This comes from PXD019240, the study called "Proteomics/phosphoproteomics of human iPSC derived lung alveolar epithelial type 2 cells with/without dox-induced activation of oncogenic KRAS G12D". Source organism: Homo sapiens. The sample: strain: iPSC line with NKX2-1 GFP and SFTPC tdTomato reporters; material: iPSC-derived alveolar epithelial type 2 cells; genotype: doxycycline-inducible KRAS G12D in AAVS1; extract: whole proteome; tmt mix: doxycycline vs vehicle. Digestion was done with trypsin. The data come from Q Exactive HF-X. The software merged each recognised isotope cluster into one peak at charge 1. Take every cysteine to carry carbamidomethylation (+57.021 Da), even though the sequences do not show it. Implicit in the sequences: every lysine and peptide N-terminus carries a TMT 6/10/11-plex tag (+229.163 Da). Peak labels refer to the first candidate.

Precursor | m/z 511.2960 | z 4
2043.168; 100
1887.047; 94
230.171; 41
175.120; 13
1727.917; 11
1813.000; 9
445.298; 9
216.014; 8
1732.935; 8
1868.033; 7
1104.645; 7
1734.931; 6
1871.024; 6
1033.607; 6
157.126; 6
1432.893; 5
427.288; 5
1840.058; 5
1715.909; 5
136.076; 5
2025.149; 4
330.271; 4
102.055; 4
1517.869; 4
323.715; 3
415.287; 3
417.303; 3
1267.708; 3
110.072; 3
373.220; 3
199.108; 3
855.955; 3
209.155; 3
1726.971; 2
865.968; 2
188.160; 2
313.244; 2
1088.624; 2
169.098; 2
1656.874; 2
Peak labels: 102.055 -> imm. E, 136.076 -> imm. Y, 175.120 -> y1, 230.171 -> whole tag, 323.715 -> y3++, 1033.607 -> b6, 1104.645 -> b7, 1267.708 -> b8
Proposed sequence: SSSQGKAYENKR (90%)
Mods: only the fixed ones; Formula: C79[13C]12H151N22[15N]3O27; Mass error: +1.2 ppm; Intensity explained: 20%; Bonds covered: 5 of 11; From protein: Zinc finger protein 22 (ZNF22, P17026); Species: Homo sapiens; Order not fixed by the main ion series: S1-K6, N10-K11